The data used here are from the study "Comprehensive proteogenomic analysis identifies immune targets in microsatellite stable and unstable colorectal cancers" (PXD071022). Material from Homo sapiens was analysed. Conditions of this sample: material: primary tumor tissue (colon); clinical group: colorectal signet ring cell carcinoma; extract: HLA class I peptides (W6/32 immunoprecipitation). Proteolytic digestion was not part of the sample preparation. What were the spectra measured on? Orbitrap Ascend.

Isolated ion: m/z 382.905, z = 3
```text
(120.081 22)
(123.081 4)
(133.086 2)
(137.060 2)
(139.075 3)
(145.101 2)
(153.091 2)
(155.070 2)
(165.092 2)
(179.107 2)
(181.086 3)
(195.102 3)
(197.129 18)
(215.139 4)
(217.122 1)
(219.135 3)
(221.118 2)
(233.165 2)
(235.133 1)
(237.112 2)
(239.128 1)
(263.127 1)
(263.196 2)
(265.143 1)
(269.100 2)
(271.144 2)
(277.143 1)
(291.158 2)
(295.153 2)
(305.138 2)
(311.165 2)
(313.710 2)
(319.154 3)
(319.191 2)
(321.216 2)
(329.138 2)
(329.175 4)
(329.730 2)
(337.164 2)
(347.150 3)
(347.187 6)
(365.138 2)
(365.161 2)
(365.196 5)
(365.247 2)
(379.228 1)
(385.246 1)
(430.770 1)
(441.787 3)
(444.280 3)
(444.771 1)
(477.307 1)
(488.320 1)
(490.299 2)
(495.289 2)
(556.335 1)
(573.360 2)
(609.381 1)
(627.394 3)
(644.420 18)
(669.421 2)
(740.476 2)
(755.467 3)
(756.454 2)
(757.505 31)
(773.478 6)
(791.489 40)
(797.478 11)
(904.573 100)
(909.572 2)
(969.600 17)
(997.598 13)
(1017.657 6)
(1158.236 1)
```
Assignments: 219.135 -> y2, 488.320 -> y4, 644.420 -> y5, 757.505 -> y6, 904.573 -> y7, 1017.657 -> y8, 627.394 -> y5-NH3, 313.710 -> y5-H2O(2+), 740.476 -> y6-NH3, 444.280 -> y7-NH3(2+), 797.478 -> b6-H2O, 997.598 -> b8-H2O, 215.139 -> a2, 573.360 -> int. FLRR, 120.081 -> imm. F
Assignment: ELFLRRISL, probability 99%
Elemental formula: C53H91N15O13
Intensity explained: 53%
Bonds covered: 6 of 8
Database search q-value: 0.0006
From protein: Translation initiation factor eIF2B subunit alpha (EIF2B1, Q14232)
Residues: 98-106
Protein's organism: Homo sapiens